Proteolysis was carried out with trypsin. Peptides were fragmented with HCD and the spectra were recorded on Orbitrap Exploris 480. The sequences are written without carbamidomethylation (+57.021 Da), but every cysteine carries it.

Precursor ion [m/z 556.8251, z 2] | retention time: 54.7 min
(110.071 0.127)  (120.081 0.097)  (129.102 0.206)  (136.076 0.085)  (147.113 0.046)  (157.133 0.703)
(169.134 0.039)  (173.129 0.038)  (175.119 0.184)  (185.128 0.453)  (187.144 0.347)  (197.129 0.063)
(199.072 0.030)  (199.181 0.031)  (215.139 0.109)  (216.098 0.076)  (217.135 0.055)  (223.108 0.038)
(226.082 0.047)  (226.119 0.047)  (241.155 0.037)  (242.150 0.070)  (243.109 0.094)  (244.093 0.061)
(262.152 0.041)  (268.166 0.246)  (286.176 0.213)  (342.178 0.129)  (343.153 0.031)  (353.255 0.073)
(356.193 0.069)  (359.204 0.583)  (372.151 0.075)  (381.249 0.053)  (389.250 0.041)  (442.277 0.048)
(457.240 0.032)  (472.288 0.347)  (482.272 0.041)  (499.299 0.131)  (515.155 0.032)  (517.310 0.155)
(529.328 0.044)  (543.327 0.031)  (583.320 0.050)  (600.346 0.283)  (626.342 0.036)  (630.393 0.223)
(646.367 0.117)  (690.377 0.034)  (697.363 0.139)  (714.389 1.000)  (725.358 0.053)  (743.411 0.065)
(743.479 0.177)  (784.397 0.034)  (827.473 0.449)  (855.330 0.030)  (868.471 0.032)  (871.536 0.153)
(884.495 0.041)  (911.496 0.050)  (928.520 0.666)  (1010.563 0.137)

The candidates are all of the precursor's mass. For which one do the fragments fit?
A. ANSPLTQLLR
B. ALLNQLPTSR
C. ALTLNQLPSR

The answer is C. Matched b and y fragment ions: 3 for A, 4 for B and 10 for C.

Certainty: 0.99
Fragment annotation:
a2 157.133
y1 175.119
b2 185.128
int(LT-CO) 187.144
int(LT-H2O) 197.129
int(LT) 215.139
int(QL) 242.150
int(NQ) 243.109
y2 262.152
b3-H2O 268.166
b3 286.176
y3-NH3 342.178
int(LNQ) 356.193
y3 359.204
b4-H2O 381.249
int(TLNQ) 457.240
y4 472.288
y5-NH3 583.320
y5 600.346
y6-NH3 697.363
y6 714.389
y7 827.473
y8-NH3 911.496
y8 928.520
Probably mixed in: NEQLIQLTR/2 at m/z 557.82, with b2 244.093, b3 372.151, y3 389.250, y4 517.310, y5 630.393, y6 743.479, y7 871.536